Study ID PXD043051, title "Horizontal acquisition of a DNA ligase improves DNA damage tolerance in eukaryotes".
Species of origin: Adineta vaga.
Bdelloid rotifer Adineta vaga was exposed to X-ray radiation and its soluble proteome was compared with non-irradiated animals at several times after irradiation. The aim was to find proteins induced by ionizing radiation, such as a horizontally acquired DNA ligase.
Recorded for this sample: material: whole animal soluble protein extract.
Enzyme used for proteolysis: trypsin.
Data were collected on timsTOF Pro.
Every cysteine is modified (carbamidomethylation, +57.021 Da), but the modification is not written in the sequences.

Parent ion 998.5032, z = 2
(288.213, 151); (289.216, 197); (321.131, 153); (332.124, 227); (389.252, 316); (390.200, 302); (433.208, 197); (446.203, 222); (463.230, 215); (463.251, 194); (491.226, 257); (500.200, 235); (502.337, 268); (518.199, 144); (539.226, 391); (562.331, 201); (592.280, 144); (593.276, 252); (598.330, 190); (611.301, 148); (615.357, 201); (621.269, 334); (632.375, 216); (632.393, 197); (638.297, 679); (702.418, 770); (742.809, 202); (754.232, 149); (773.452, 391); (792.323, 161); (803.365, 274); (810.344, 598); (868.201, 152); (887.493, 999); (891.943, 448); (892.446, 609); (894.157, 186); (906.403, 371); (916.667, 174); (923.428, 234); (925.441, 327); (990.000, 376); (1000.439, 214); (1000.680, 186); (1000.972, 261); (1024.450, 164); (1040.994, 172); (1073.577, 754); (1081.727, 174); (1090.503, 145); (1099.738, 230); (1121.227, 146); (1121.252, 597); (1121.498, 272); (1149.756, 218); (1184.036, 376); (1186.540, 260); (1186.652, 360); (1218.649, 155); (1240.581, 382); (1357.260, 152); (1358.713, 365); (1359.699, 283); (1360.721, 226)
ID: INYNFGDVWNAAEITIR
Assignment confidence: 0.90
Modified residues: none
Molecular formula: C91H134N24O27
Matched intensity: 24%
Backbone bonds with an ion: 6 of 16
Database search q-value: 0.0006
Neutral mass: 1994.992 Da
Residues whose order the peaks leave open: I1-V8, A12-E13, T15-R17
Fragment matches: 887.493 (y_8), 702.418 (y_6), 1073.577 (y_9), 539.226 (NYNF internal), 773.452 (y_7), 906.403 (b_8-NH3), 389.252 (y_3), 502.337 (y_4), 923.428 (b_8)